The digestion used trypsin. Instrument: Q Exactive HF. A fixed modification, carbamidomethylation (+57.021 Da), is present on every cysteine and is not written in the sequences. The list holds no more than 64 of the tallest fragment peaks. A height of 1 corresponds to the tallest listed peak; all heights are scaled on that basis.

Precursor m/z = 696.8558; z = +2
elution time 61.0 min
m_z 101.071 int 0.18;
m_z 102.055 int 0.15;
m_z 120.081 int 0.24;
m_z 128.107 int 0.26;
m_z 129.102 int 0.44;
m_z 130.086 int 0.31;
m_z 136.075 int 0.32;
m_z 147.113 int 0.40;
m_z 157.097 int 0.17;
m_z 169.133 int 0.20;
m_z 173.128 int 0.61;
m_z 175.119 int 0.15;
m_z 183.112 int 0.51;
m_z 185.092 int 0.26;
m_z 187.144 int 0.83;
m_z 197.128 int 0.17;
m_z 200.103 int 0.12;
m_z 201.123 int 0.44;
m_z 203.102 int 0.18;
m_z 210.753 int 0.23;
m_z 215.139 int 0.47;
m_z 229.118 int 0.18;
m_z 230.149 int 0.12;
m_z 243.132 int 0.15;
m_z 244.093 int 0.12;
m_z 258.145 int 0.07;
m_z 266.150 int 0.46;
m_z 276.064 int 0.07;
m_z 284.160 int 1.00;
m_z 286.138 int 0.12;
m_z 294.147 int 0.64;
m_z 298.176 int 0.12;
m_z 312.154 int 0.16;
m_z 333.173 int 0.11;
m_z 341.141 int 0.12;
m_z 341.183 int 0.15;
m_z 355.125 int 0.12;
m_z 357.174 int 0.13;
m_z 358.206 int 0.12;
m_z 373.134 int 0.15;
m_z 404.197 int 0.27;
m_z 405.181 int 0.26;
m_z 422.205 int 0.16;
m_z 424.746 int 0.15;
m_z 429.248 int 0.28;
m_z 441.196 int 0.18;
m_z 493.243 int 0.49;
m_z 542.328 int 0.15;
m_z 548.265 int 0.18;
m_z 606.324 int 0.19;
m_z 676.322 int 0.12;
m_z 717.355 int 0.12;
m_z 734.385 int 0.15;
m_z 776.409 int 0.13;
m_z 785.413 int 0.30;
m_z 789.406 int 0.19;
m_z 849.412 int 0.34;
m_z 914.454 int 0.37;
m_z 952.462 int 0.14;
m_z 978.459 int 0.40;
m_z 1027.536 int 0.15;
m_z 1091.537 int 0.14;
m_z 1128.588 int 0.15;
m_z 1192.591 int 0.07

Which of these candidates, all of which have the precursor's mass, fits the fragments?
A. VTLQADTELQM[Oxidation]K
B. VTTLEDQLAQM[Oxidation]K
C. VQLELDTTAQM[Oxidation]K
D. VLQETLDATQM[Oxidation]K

Selected: B, VTTLEDQLAQM[Oxidation]K. Matches (b and y ions) = 5 for A, 11 for B, 4 for C and 3 for D.

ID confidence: confident
Annotation: 101.071: immonium Q | 102.055: immonium E | 129.102: y1-H2O | 130.086: y1-NH3 | 147.113: y1 | 173.128: a2 | 183.112: b2-H2O | 201.123: b2 | 230.149: y2-CH4SO | 284.160: b3-H2O | 294.147: y2 | 355.125: EDQ-H2O internal | 357.174: DQL internal | 358.206: y3-CH4SO | 373.134: EDQ internal | 404.197: y3-H2O | 405.181: y3-NH3 | 422.205: y3 | 429.248: y4-CH4SO | 493.243: y4 | 542.328: y5-CH4SO | 606.324: y5 | 717.355: y6-NH3 | 734.385: y6 | 785.413: y7-CH4SO | 849.412: y7 | 914.454: y8-CH4SO | 978.459: y8 | 1027.536: y9-CH4SO | 1091.537: y9 | 1128.588: y10-CH4SO | 1192.591: y10